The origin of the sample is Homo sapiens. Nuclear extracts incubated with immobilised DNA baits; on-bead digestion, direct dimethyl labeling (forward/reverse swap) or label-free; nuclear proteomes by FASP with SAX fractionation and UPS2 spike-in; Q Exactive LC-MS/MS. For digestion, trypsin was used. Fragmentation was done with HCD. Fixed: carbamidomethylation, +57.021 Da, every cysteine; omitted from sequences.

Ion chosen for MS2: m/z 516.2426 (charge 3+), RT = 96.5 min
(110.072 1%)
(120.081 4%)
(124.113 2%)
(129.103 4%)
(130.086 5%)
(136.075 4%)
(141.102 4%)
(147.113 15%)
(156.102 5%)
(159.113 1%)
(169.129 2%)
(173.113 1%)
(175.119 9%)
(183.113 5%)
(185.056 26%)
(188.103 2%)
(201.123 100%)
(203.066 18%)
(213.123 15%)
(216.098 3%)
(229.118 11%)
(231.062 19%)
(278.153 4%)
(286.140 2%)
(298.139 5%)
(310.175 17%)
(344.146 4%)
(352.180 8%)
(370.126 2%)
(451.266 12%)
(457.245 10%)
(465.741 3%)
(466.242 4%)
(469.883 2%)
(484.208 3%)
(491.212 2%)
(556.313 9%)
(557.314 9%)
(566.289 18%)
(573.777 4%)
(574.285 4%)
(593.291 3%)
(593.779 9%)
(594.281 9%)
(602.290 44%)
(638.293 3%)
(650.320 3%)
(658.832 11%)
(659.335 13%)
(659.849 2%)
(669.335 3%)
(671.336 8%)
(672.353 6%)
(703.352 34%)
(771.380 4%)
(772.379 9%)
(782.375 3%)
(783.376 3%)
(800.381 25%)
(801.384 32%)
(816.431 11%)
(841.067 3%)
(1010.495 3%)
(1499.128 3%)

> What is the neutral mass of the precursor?
1545.706 Da, calculated as (m/z − 1.00728) × 3.

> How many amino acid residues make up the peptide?
It has 13 residues.

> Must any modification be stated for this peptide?
The answer is no.

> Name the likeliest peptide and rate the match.
DDLGDTNLHDYLR [confident]

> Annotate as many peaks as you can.
* 110.072 = immonium H
* 136.075 = immonium Y
* 175.119 = y1
* 203.066 = a2
* 231.062 = b2
* 286.140 = int(DLG)
* 344.146 = b3
* 352.180 = y5++
* 451.266 = y3
* 465.741 = y7++
* 466.242 = int(TNLH)
* 491.212 = b9++
* 566.289 = y4
* 573.777 = y9++
* 593.291 = y10-H2O++
* 593.779 = y10-NH3++
* 594.281 = y10-NH3++ isotope
* 602.290 = y10++
* 650.320 = y11-NH3++
* 658.832 = y11++
* 659.335 = y11++ isotope
* 703.352 = y5
* 816.431 = y6

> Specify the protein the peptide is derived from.
GTPase IMAP family member 4 (GIMAP4, Q9NUV9), residues 157 to 169.